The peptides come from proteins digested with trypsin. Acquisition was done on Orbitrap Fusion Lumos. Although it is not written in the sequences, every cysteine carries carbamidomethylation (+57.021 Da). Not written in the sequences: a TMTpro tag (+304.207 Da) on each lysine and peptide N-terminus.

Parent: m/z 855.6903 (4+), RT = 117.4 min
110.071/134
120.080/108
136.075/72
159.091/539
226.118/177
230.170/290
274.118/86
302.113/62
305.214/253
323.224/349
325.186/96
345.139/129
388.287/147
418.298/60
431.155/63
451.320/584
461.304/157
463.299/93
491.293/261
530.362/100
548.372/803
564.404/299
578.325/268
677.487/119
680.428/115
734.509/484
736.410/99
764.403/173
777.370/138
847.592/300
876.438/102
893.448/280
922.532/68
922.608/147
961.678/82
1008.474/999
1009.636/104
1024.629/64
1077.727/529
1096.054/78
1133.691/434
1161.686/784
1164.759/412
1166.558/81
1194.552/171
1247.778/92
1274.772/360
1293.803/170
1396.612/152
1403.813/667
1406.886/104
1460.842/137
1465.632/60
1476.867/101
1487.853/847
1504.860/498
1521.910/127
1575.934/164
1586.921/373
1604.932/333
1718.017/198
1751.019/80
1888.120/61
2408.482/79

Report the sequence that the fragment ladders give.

The precursor, m/z 855.6903 with charge state 4+, has neutral mass 3418.732 Da.

Here is the y series, read from the C-terminus and starting from water plus a proton (19.018):
y1 451.320: +432.302 = K(+304.21)
y2 548.372: +97.052 = P
y4 1077.727: +529.355 = a gap, perhaps K(+304.21) + P
y5 1164.759: +87.032 = S
y6 1293.803: +129.044 = E
y7 1406.886: +113.083 = L/I
y8 1521.910: +115.024 = D
y10 1751.019: +229.109 = a gap, perhaps Q + T
The whole peptide (MH+) lies 1668.72 above the last y ion, matching a gap, not read here

b fragments, read from the N-terminus, starting with one proton (1.007):
b1 491.293: +490.286 = W with the terminal +304.21
b2 578.325: +87.032 = S
b3 764.403: +186.078 = W
b4 893.448: +129.045 = E
b5 1008.474: +115.026 = D
b6 1194.552: +186.078 = W
b8 1396.612: +202.060 = a gap, perhaps A + M, or D + S

Joining the ladders at b 1396.612 and y 1751.019: 273.12 = a gap, perhaps C(+57.02) + L/I, or S + W

Together the steps give WSWEDW{202.060}{273.12}{229.109}DLES{529.355}PK, with each open stretch written as its mass. I and L are not distinguished.

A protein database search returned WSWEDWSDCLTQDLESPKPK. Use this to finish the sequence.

Gap 202.060 -> SD (202.059)
Gap 273.12 -> C[+57.0215]L (273.115)
Gap 229.109 -> TQ (229.106)
Gap 529.355 -> PK[+304.2071] (529.355)
Total: 3418.733 Da calculated, 3418.732 Da from the precursor.

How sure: 99%
Peak assignments:
451.320 → y1
548.372 → y2
1077.727 → y4
1164.759 → y5
1293.803 → y6
1406.886 → y7
1521.910 → y8
1751.019 → y10
491.293 → b1
578.325 → b2
764.403 → b3
893.448 → b4
1008.474 → b5
1194.552 → b6
1396.612 → b8
530.362 → y2-18
463.299 → a1
736.410 → a3
1166.558 → a6
274.118 → internal-SW
302.113 → internal-DW
345.139 → internal-TQD
431.155 → internal-WED
159.091 → immonium W
305.214 → cleaved tag